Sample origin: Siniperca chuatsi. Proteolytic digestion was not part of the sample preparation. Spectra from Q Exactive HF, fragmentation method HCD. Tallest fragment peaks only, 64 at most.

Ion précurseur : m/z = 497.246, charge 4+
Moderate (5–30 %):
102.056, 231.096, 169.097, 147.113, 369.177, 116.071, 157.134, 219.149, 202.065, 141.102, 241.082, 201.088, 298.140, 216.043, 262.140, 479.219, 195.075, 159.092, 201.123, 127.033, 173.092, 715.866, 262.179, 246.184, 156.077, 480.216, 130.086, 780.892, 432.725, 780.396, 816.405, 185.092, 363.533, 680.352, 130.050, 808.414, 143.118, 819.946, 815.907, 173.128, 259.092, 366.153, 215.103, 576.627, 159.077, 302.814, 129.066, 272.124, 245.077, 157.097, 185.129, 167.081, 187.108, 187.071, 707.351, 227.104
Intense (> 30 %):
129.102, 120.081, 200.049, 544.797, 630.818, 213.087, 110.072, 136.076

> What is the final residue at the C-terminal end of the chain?
Lysine, written K.

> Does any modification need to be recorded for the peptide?
No, nothing to report.

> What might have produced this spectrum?
1. EEPAEAVGDWRKNIEDK (confidence 0.99)

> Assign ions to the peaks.
| m/z | ion |
|---|---|
| 102.056 | a1 |
| 129.102 | y1-H2O |
| 130.086 | y1-NH3 |
| 147.113 | y1 |
| 159.092 | imm(W) |
| 231.096 | a2 |
| 241.082 | b2-H2O |
| 259.092 | b2 |
| 262.140 | y2 |
| 272.124 | int AEA |
| 298.140 | int EPA |
| 363.533 | y8(3+) |
| 369.177 | int PAEA |
| 432.725 | y15(4+) |
| 544.797 | y8(2+) |
| 576.627 | y15(3+) |
| 630.818 | y10(2+) |
| 680.352 | y11(2+) |
| 707.351 | y12-NH3(2+) |
| 715.866 | y12(2+) |
| 780.396 | y13(2+) |
| 780.892 | y13(2+) 13C |
| 815.907 | y14(2+) |
| 816.405 | y14(2+) 13C |